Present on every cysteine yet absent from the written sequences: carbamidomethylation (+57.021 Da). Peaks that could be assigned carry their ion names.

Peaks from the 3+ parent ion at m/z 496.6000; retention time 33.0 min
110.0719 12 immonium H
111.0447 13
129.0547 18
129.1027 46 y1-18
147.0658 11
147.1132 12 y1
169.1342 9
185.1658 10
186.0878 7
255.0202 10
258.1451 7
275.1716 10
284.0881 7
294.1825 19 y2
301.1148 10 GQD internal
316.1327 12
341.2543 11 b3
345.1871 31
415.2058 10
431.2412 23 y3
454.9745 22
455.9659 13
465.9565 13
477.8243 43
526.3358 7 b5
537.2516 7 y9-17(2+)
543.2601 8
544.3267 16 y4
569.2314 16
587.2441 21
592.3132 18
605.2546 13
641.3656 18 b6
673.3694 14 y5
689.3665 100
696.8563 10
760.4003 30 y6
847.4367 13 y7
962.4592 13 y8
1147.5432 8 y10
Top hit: KVIGQDSSEIHFK (99%)
Modifications: none | Elemental formula: C66H106N18O21 | Monoisotopic mass: 1486.7780 Da | Precursor mass error: +0.1 ppm | Share of listed intensity explained: 38% | Taxon: Homo sapiens | Stretches of unproven order: K1-I3, G4-Q5

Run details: In terms of species, the sample is from Homo sapiens. The fragments were produced by HCD.